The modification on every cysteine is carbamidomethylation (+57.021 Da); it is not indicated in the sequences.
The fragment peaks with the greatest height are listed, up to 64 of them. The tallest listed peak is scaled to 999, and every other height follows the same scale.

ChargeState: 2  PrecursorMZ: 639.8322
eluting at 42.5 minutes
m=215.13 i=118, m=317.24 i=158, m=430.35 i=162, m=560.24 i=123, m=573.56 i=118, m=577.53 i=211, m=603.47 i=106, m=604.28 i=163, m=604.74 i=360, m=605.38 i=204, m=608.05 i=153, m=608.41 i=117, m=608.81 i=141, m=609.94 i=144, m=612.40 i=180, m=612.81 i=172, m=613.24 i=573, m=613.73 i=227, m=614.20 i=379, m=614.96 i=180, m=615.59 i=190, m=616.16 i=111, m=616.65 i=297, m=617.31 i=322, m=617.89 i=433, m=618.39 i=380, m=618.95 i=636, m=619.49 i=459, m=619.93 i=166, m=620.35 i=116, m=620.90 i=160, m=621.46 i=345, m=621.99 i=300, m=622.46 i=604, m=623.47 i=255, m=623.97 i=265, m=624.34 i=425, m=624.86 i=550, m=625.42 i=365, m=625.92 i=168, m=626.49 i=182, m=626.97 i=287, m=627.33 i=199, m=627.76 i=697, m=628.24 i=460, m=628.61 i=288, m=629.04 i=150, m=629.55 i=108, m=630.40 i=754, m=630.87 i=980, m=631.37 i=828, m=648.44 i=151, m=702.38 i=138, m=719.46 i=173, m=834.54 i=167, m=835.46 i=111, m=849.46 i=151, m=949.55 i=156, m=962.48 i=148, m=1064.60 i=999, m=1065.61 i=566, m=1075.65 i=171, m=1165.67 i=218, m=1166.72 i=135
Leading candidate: ITDDDAAFILGK (prob. 99%)
Monoisotopic mass: 1277.6503 Da | Error: -0.4 ppm | Explained intensity: 30% | Bond coverage: 10 of 11 | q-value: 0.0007 | Residues the ladder does not order: G11-K12
Matched peaks: 215.13 = b2+; 317.24 = y3+; 430.35 = y4+; 560.24 = b5+; 577.53 = y5+; 613.24 = b6-H2O+; 630.87 = p-H2O++; 648.44 = y6+; 702.38 = b7+; 719.46 = y7+; 834.54 = y8+; 835.46 = y8+ 13C; 849.46 = b8+; 949.55 = y9+; 962.48 = b9+; 1064.60 = y10+; 1065.61 = y10+ 13C; 1075.65 = b10+; 1165.67 = y11+; 1166.72 = y11+ 13C

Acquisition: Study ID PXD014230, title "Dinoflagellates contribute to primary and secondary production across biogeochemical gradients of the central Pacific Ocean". Recorded for this sample: organism: marine plankton community; material: particulate biomass on filter; setting: 500 m depth; station: 5. The digestion used trypsin. MS/MS acquired on Orbitrap Fusion. Low-resolution MS/MS; allow 0.5 m/z on fragment masses.